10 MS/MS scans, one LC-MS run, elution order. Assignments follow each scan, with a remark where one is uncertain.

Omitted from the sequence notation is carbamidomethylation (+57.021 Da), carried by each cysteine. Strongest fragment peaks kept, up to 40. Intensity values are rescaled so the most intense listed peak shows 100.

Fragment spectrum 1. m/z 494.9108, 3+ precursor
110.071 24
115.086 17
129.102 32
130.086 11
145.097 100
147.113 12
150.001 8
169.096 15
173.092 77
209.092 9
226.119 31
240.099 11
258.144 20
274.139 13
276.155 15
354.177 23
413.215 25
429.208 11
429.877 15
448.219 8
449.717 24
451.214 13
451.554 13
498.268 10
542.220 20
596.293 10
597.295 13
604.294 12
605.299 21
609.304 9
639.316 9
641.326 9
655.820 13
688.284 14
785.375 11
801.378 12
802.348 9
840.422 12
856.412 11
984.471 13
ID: TATPQQAQEVH[Oxidation]EK
Probability correct: 60%
Assigned peaks:
imm(H)	110.071
y1-H2O	129.102
y1-NH3	130.086
a2	145.097
y1	147.113
b2	173.092
int(PQ)	226.119
y2-H2O	258.144
b3	274.139
y2	276.155
int(PQQ)	354.177
y3	429.208
y10-H2O^2	596.293
b11^2	604.294
y10^2	605.299
b6-H2O	609.304
y5-H2O	639.316
y11^2	655.820
y6	785.375
y7	856.412
y8	984.471

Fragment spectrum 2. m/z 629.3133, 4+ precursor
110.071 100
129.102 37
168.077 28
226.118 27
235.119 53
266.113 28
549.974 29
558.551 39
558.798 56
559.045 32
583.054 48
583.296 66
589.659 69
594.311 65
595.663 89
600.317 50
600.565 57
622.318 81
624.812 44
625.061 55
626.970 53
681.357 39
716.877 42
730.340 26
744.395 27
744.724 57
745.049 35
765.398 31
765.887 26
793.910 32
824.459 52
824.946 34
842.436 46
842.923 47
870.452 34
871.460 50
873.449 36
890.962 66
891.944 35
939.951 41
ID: QGPPQKPPGPAGPTRQAS[Phospho]QAGPGPR
Probability correct: 65%
Other possibilities: QGPPQKPPGPAGPT[Phospho]RQASQAGPGPR - 15%
The peaks do not settle the modification site.
Assigned peaks, taking the likeliest candidate:
b2-H2O	168.077
int(GPA)	226.118
b3-NH3	266.113
p-H2O^4	624.812
p-NH3^4	625.061
y19^3	626.970
y14-H3PO4^2	681.357
y15-H3PO4^2	716.877
y14^2	730.340
y16-H3PO4^2	765.398
y17-H3PO4^2	793.910
b17-NH3^2	824.946
y18-H3PO4^2	842.436
b9-NH3	870.452
y19-H3PO4^2	890.962
y19^2	939.951

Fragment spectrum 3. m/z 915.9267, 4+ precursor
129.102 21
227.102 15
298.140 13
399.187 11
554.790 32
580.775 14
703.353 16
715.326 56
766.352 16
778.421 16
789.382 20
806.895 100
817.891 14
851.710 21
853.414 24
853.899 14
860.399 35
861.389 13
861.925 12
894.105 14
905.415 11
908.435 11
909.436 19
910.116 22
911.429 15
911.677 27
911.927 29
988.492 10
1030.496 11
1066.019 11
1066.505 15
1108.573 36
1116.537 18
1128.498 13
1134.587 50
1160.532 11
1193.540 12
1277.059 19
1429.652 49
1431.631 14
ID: APRVPQESKDPAEGN[Deamidated]GAQPEATPGDGDKPEETQEK
Probability correct: 85%
Mass error: -1.3 ppm
Share of listed intensity explained: 66%
Bond coverage: 12 of 34
Protein match: Neutral alpha-glucosidase AB (Ganab, Q8BHN3)
Assigned peaks:
y1-H2O	129.102
int(PE)	227.102
int(PAE)	298.140
int(PEAT)	399.187
b10^2	554.790
y10^2	580.775
b13^2	703.353
y13^2	715.326
b7	778.421
b15^2	789.382
b16^2	817.891
y25^3	851.710
b17^2	853.414
y7	860.399
y17-H2O^2	905.415
b18-H2O^2	908.435
p-H2O^4	911.429
p-NH3^4	911.677
p-NH3^4 iso1	911.927
y8	988.492
b20^2	1030.496
b21^2	1066.019
b10	1108.573
b22^2	1116.537
y22^2	1128.498
y10	1160.532
y25^2	1277.059
y13	1429.652

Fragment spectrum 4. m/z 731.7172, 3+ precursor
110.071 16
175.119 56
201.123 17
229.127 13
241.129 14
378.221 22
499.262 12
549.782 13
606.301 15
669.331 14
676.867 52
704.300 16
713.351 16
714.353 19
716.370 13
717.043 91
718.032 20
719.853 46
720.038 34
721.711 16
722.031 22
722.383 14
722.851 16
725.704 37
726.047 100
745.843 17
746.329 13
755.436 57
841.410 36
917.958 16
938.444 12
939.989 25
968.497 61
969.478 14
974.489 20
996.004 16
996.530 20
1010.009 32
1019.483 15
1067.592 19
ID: SR[Methyl]GPSQVDREGPGTPPTTLAR
Probability correct: 85%
Mass error: -0.0 ppm
Share of listed intensity explained: 59%
Bond coverage: 10 of 20
Protein match: Membrane-associated phosphatidylinositol transfer protein 1 (Pitpnm1, O35954)
Assigned peaks:
y1	175.119
y2-NH3	229.127
b2-NH3	241.129
y7^2	378.221
b5	499.262
b13^2	669.331
y13^2	676.867
b14^2	719.853
p-H2O^3	725.704
p-NH3^3	726.047
y7	755.436
b8	841.410
b18^2	917.958
y18^2	939.989
y19^2	968.497
b19^2	974.489
b20^2	1010.009
y11	1067.592

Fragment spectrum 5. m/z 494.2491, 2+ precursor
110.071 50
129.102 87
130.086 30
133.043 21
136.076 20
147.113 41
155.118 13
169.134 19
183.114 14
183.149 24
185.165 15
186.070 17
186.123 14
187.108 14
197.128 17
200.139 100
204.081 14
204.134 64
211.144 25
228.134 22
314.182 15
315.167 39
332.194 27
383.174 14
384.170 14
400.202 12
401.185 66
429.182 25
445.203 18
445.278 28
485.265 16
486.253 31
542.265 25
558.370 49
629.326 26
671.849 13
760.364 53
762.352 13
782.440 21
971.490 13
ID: NIMALS[Dehydrated]DGGK
Probability correct: 50%
Other possibilities: NIMALSD[Dehydrated]GGK - 40%
The peaks do not settle the modification site.
Assigned peaks, taking the likeliest candidate:
y1-H2O	129.102
y1-NH3	130.086
y1	147.113
y2-H2O	186.123
y2-NH3	187.108
a2	200.139
y2	204.134
b2	228.134
y7^2	315.167
y5	445.203
y7	629.326
y8	760.364

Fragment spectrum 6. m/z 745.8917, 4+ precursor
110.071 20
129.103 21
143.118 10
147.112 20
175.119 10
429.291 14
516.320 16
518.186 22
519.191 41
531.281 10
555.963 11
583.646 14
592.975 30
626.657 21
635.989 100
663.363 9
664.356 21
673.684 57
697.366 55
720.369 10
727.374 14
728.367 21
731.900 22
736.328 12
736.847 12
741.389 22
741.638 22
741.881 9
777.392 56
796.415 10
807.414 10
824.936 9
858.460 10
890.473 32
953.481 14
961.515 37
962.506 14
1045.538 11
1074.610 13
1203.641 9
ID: GRQAATSPSRLTVHEGQELALGCLAQTK with an M+1 precursor
Probability correct: 90%
Share of listed intensity explained: 69%
Bond coverage: 12 of 27
Protein match: Immunoglobulin superfamily member 8 (Igsf8, Q8R366)
Assigned peaks:
imm(H)	110.071
y1-H2O	129.103
y1	147.112
b15^3	531.281
b17^3	592.975
b18^3	635.989
b13^2	663.363
b19^3	673.684
b20^3	697.366
y6	720.369
b14^2	731.900
p-NH3^4	741.389
p-NH3^4 iso1	741.638
y7	777.392
b15^2	796.415
b23^3	807.414
b16^2	824.936
y8	890.473
b18^2	953.481
y9	961.515
b20^2	1045.538
y10	1074.610
y11	1203.641

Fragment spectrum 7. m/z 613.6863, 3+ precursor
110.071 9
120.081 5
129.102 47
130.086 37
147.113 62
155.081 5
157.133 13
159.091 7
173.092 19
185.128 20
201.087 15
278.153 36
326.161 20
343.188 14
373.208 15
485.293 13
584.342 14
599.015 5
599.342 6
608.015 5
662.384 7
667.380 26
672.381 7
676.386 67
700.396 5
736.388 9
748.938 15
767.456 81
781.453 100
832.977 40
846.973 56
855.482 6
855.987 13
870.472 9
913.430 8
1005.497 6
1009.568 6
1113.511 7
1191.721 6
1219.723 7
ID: WRPFIIRPTPSPLMK
Probability correct: 99%
Mass error: -1.0 ppm
Share of listed intensity explained: 64%
Bond coverage: 7 of 14
Assigned peaks:
imm(F)	120.081
y1-H2O	129.102
y1-NH3	130.086
y1	147.113
imm(W)	159.091
y2	278.153
b2-NH3	326.161
b2	343.188
b7^2	485.293
b9^2	584.342
p-NH3^3	608.015
b11-H2O^2	667.380
y6	672.381
b11^2	676.386
b5	700.396
y13^2	748.938
b13^2	781.453
b14^2	846.973
y8	870.472

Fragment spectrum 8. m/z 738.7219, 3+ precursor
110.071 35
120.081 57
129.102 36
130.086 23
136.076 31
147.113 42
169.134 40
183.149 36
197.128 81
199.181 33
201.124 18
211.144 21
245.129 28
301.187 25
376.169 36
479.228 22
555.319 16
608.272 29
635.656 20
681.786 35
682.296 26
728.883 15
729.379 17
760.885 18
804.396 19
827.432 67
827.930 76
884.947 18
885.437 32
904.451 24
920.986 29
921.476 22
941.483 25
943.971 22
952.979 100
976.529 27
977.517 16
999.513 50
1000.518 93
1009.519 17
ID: VPLPSLSPTM[Oxidation]QAGTIARW[Oxidation]EK
Probability correct: 35%
Assigned peaks:
y1-H2O	129.102
y1-NH3	130.086
y1	147.113
a2	169.134
b2	197.128
y17^3	635.656
y13-CH4SO^2	728.883
y13-CH4SO^2 iso1	729.379
y13^2	760.885
y14^2	804.396
y16^2	904.451
y17-CH4SO^2	920.986
y17-H2O^2	943.971
y17^2	952.979
y8	976.529
y18-CH4SO^2	977.517
y18-H2O^2	1000.518
y18^2	1009.519

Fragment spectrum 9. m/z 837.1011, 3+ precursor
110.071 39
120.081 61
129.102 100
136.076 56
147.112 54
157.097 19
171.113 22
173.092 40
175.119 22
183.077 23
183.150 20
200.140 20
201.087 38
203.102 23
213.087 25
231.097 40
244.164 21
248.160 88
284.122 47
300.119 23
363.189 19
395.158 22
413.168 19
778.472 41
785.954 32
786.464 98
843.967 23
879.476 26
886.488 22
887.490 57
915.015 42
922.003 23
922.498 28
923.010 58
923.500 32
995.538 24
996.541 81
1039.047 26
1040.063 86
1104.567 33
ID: EATESFASDPILYRP[Oxidation]VAVALDTK
Probability correct: 35%
Other possibilities: EATESFASDP[Oxidation]ILYRPVAVALDTK - 35%
The peaks do not settle the modification site.
Assigned peaks, taking the likeliest candidate:
imm(F)	120.081
y1-H2O	129.102
imm(Y)	136.076
y1	147.112
int(VA)	171.113
a2	173.092
b2-H2O	183.077
b2	201.087
int(TE-CO)	203.102
int(DP)	213.087
int(TE)	231.097
y2	248.160
b3-H2O	284.122
int(SDP)	300.119
y3	363.189
b4-H2O	413.168
y14^2	786.464
y15^2	843.967
y16^2	887.490
y17^2	923.010
y18^2	996.541
y19^2	1040.063
y20^2	1104.567

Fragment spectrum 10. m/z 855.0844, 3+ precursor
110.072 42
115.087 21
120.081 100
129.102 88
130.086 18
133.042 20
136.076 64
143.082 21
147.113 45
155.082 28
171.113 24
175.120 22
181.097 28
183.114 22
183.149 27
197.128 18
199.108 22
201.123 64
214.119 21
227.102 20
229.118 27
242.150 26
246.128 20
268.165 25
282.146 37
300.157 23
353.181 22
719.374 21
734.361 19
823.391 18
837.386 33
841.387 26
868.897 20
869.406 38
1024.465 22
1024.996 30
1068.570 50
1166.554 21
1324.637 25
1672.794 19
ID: EVAAAAPTLPFYYYHM[Oxidation]PSMTGVK with an M+3 precursor
Probability correct: 80%
Assigned peaks:
imm(H)	110.072
int(AA-CO)	115.087
imm(F)	120.081
y1-H2O	129.102
y1-NH3	130.086
imm(Y)	136.076
int(AA)	143.082
y1	147.113
int(VA)	171.113
int(PT-H2O)	181.097
int(PT)	199.108
a2	201.123
int(AAA)	214.119
b2	229.118
int(VAA)	242.150
b3-H2O	282.146
b3	300.157
b4-H2O	353.181
y7	719.374
y14^2	868.897
y14^2 iso1	869.406
b11	1068.570
y10	1166.554
y14-CH4SO	1672.794

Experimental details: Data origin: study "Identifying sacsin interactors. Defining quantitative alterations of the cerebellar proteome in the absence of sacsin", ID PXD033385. Species listed for the study: Homo sapiens and Mus musculus. Mouse cerebellum lysed in 8 M urea, in-solution trypsin digestion, label-free nLC-ESI-MS/MS on Orbitrap Exploris 480; sacsin immunoprecipitation eluates from differentiated SH-SY5Y cells analysed on Q Exactive HF. enzyme=trypsin. Spectra were acquired by HCD fragmentation.